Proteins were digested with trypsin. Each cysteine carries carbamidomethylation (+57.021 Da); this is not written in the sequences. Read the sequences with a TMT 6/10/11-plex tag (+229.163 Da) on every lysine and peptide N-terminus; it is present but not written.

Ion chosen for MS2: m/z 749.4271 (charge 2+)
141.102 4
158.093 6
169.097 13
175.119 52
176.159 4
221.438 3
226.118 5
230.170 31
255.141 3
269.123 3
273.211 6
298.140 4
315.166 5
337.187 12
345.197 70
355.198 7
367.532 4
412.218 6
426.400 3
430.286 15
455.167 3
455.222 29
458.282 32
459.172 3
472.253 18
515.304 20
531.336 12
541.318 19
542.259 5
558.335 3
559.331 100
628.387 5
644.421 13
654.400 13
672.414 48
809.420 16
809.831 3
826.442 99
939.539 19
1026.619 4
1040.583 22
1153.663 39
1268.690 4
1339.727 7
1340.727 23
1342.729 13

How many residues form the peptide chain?
12 residues long.

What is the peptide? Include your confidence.
DLTIPGLSPAER
Confidence: high, 99%

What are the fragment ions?
b3 (559.33), y8 (826.44), b1 (345.20), y1 (175.12), b4 (672.41), y11 (1153.66), b2 (458.28), whole tag (230.17), y4-NH3 (455.22), y10 (1040.58), b3-H2O (541.32), y9 (939.54), y4 (472.25), y8-NH3 (809.42), a2 (430.29), b4-H2O (654.40), a4 (644.42), PA internal (169.10), a3 (531.34), PGLS internal (355.20), y1-NH3 (158.09), y5-NH3 (542.26), PA-CO internal (141.10), PAE internal (298.14), b8 (1026.62)

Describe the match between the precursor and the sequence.
The computed m/z is 749.4274; the error is therefore -0.3 ppm.

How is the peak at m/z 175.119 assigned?
The peak at m/z 175.119 is y1: the last residue (R), charge 1+.